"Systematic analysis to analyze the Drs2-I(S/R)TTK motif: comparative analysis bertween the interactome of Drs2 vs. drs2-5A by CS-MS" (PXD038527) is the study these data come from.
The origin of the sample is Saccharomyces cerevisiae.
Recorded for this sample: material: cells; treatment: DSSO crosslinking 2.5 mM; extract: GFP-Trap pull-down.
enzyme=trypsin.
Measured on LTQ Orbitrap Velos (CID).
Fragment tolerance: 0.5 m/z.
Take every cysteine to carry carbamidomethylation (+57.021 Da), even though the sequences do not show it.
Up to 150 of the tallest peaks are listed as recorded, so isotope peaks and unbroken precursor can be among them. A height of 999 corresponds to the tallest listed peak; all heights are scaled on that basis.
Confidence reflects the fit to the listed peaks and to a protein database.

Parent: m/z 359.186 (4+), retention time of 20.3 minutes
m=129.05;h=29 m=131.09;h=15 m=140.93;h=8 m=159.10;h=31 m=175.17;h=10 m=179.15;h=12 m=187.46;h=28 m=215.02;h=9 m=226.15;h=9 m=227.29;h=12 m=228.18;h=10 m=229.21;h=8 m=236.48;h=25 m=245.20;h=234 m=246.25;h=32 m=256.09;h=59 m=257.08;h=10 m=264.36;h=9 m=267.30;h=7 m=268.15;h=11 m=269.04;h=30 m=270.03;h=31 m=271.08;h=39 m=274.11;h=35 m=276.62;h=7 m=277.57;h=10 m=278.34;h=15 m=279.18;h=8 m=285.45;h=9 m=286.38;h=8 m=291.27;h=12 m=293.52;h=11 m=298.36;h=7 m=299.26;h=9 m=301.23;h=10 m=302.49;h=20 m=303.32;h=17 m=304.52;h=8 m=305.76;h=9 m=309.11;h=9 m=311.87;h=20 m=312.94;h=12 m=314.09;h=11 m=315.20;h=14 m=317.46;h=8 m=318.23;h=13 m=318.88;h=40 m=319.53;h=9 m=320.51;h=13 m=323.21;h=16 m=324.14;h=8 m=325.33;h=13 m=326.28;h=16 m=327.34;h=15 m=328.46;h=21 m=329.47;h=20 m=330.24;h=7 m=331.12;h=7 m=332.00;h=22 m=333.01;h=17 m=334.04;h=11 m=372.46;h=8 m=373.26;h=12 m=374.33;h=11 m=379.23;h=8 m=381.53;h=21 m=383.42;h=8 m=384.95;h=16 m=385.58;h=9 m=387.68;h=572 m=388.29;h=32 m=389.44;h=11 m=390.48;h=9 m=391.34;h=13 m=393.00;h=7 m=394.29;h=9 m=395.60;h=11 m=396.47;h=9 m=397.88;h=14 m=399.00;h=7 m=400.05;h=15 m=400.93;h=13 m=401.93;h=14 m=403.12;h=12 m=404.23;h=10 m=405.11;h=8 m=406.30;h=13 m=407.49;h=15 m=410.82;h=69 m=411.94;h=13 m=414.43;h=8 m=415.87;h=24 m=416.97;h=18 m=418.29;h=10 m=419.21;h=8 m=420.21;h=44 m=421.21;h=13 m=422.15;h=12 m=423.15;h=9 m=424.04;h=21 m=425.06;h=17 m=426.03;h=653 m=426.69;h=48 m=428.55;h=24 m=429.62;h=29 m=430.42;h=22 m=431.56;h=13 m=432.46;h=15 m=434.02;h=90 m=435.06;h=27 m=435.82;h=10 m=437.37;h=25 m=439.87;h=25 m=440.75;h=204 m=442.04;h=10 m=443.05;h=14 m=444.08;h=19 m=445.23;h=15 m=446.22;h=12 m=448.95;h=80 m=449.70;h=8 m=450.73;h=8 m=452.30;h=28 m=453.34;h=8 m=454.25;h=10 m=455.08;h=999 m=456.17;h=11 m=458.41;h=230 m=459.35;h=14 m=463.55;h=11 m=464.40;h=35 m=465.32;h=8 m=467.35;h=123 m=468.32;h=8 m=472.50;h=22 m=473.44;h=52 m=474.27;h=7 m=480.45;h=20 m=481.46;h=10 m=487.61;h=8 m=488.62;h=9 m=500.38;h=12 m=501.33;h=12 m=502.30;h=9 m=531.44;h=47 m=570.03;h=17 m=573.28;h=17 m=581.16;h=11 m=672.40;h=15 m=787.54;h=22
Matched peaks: 410.82 y7^2; 467.35 y8^2; 387.68 y10^3; 426.03 y11^3; 455.08 y12^3; 159.10 b2; 274.11 b3; 415.87 b8^2; 458.41 y8-H2O^2; 448.95 y12-H2O^3; 256.09 b3-H2O; 245.20 y4^2 or y6^3
Possible identities:
- ASDVKISEDDKAR (99%)
Formula: C58H100N18O24
Calculated monoisotopic mass: 1432.7158 Da
Explained intensity: 57%
Protein: Uncharacterized protein YMR295C (YMR295C, Q03559)
Order not fixed by the main ion series: V4-K5, S7-E8, D9-R13